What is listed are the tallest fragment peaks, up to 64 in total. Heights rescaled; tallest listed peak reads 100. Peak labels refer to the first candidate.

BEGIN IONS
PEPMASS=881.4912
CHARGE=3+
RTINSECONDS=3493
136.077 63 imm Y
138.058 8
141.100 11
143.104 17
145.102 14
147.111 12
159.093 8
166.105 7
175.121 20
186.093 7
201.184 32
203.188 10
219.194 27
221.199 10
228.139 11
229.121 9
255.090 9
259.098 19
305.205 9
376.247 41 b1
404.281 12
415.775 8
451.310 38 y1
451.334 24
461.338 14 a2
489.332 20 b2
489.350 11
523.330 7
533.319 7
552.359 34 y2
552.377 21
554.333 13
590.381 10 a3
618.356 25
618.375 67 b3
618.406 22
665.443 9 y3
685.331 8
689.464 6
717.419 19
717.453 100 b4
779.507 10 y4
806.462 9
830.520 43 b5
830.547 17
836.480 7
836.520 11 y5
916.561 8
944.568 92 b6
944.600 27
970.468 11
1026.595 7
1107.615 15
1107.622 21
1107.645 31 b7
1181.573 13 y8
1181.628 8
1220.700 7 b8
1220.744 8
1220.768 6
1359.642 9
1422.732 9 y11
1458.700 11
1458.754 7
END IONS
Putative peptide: (itraq8)-ALEVLNYLGALDDDGNLTK(itraq8)
Confidence in the match: 0.99
Formula: C103[13C]14H192N28[15N]2O38 | Calculated monoisotopic mass: 2641.4424 Da | Precursor error: +3.5 ppm | Share of listed intensity explained: 51% | Backbone bonds with an ion: 14 of 18 | Measured neutral mass: 2641.452 Da

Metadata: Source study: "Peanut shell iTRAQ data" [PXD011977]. Origin (species): Arachis hypogaea. Sample details: run type: fraction series; material: shell; extract: high-pH reversed-phase peptide fraction; itraq channels: mixed treatment conditions. The proteins had been digested by trypsin. Run on TripleTOF 5600.